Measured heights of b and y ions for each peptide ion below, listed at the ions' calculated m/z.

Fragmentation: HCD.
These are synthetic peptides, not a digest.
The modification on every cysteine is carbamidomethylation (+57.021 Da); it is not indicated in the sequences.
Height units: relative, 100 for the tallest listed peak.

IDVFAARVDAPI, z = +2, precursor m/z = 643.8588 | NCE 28
    1173.626:8 "y11"
    1155.616:1 "b11"
    1058.563:69 "b10"
    987.526:21 "b9"
    959.531:40 "y9"
    872.499:4 "b8"
    812.462:33 "y8"
    773.430:4 "b7"
    741.425:19 "y7"
    670.388:6 "y6"
    617.329:1 "b6"
    587.317:1 "y11++"
    578.311:2 "b11++"
    546.292:2 "b5"
    529.803:4 "y10++"
    529.785:4 "b10++"
    514.287:1 "y5"
    494.267:3 "b9++"
    480.269:2 "y9++"
    475.255:2 "b4"
    436.753:1 "b8++"
    415.219:1 "y4"
    387.219:1 "b7++"
    328.187:20 "b3"
    300.192:11 "y3"
    229.155:100 "y2"
    229.118:27 "b2"
    132.102:1 "y1"

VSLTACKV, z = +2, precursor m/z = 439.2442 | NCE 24
    778.413:99 "y7"
    760.402:14 "b7"
    691.381:100 "y6"
    632.307:2 "b6"
    578.297:92 "y5"
    477.249:34 "y4"
    472.277:2 "b5"
    406.212:13 "y3"
    401.239:8 "b4"
    389.710:5 "y7++"
    380.705:11 "b7++"
    346.194:27 "y6++"
    300.192:3 "b3"
    289.652:1 "y5++"
    246.181:8 "y2"
    187.108:53 "b2"
    118.086:4 "y1"

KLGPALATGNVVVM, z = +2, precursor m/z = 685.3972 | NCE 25
    1220.736:5 "b13"
    1128.608:1 "y12"
    1121.668:82 "b12"
    1022.599:49 "b11"
    923.531:14 "b10"
    809.488:1 "b9"
    790.413:2 "y8"
    752.466:4 "b8"
    719.376:1 "y7"
    651.419:11 "b7"
    618.328:1 "y6"
    610.872:38 "b13++"
    580.382:14 "b6"
    561.338:84 "b12++"
    511.803:94 "b11++"
    467.298:5 "b5"
    462.269:13 "b10++"
    447.264:1 "y4"
    396.261:1 "b4"
    348.195:8 "y3"
    299.208:2 "b3"
    249.127:100 "y2"
    242.186:2 "b2"
    150.058:19 "y1"

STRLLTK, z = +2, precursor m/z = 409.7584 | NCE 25
    731.477:2 "y6"
    672.404:100 "b6"
    630.430:7 "y5"
    571.356:86 "b5"
    474.329:4 "y4"
    458.272:13 "b4"
    366.242:3 "y6++"
    361.245:5 "y3"
    345.188:10 "b3"
    336.706:6 "b6++"
    286.182:4 "b5++"
    248.160:43 "y2"
    189.087:5 "b2"
    147.113:75 "y1"

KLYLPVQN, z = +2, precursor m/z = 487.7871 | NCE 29
    842.513:33 "b7"
    733.388:1 "y6"
    714.455:72 "b6"
    615.386:19 "b5"
    570.325:9 "y5"
    518.334:100 "b4"
    457.241:61 "y4"
    421.760:1 "b7++"
    405.250:11 "b3"
    360.188:3 "y3"
    357.731:3 "b6++"
    308.197:21 "b5++"
    261.119:40 "y2"
    259.670:1 "b4++"
    242.186:6 "b2"
    133.061:75 "y1"

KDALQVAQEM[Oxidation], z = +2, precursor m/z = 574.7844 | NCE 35
    983.516:8 "b9"
    854.473:15 "b8"
    726.414:22 "b7"
    721.319:2 "y6"
    655.377:38 "b6"
    593.260:4 "y5"
    556.309:27 "b5"
    494.192:15 "y4"
    492.261:1 "b9++"
    428.250:13 "b4"
    423.154:12 "y3"
    363.711:3 "b7++"
    328.192:3 "b6++"
    315.166:13 "b3"
    295.096:45 "y2"
    278.658:4 "b5++"
    244.129:18 "b2"
    166.053:100 "y1"

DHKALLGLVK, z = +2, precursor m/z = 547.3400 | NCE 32
    947.567:7 "b9"
    848.499:15 "b8"
    841.587:54 "y8"
    735.415:7 "b7"
    713.492:61 "y7"
    678.393:5 "b6"
    642.455:14 "y6"
    489.827:95 "y9++"
    474.287:2 "b9++"
    452.225:10 "b4"
    424.753:8 "b8++"
    421.297:5 "y8++"
    416.287:11 "y4"
    381.188:11 "b3"
    368.211:2 "b7++"
    359.265:3 "y3"
    253.093:100 "b2"
    246.181:20 "y2"
    147.113:38 "y1"

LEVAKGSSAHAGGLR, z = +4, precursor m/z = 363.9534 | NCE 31
    681.379:10 "y7"
    610.342:30 "y6"
    556.302:15 "y12++"
    520.783:30 "y11++"
    473.283:100 "y5"
    456.736:50 "y10++"
    428.225:13 "y9++"
    402.246:49 "y4"
    384.709:8 "y8++"
    305.675:39 "y6++"
    271.171:7 "b5++"
    243.134:13 "b2"
    175.119:35 "y1"

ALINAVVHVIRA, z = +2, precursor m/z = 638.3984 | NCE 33
    1091.668:22 "y10"
    978.584:100 "y9"
    864.541:40 "y8"
    818.488:5 "b8"
    793.504:59 "y7"
    694.436:79 "y6"
    602.880:7 "y11++"
    595.367:52 "y5"
    582.361:5 "b6"
    546.338:36 "y10++"
    489.796:31 "y9++"
    483.293:16 "b5"
    458.309:20 "y4"
    432.774:9 "y8++"
    412.255:10 "b4"
    397.256:6 "y7++"
    359.240:12 "y3"
    347.722:5 "y6++"
    298.213:10 "b3"
    246.156:7 "y2"
    185.128:52 "b2"

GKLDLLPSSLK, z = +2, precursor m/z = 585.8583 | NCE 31
    985.593:79 "y9"
    872.509:64 "y8"
    757.482:27 "y7"
    644.398:32 "y6"
    640.403:14 "b6"
    557.348:10 "y10++"
    531.314:100 "y5"
    527.319:15 "b5"
    414.235:22 "b4"
    347.229:7 "y3"
    299.208:32 "b3"
    260.197:9 "y2"
    186.124:88 "b2"
    147.113:30 "y1"

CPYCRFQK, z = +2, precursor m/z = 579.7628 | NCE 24
    1012.413:45 "b7"
    998.488:16 "y7"
    901.435:45 "y6"
    884.354:17 "b6"
    738.372:44 "y5"
    578.341:12 "y4"
    506.710:65 "b7++"
    499.747:100 "y7++"
    451.221:69 "y6++"
    422.240:11 "y3"
    421.154:30 "b3"
    275.171:10 "y2"
    258.091:19 "b2"
    147.113:55 "y1"

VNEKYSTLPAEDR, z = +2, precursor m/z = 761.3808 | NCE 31
    1347.643:1 "b12"
    1308.643:6 "y11"
    1232.616:1 "b11"
    1179.600:13 "y10"
    1051.505:100 "y9"
    935.483:6 "b8"
    888.442:86 "y8"
    822.399:2 "b7"
    801.410:25 "y7"
    721.352:4 "b6"
    711.847:13 "y12++"
    700.362:18 "y6"
    654.825:6 "y11++"
    634.320:19 "b5"
    590.304:20 "y10++"
    587.278:63 "y5"
    490.226:3 "y4"
    471.256:6 "b4"
    419.188:2 "y3"
    343.161:18 "b3"
    290.146:12 "y2"
    214.119:22 "b2"
    175.119:15 "y1"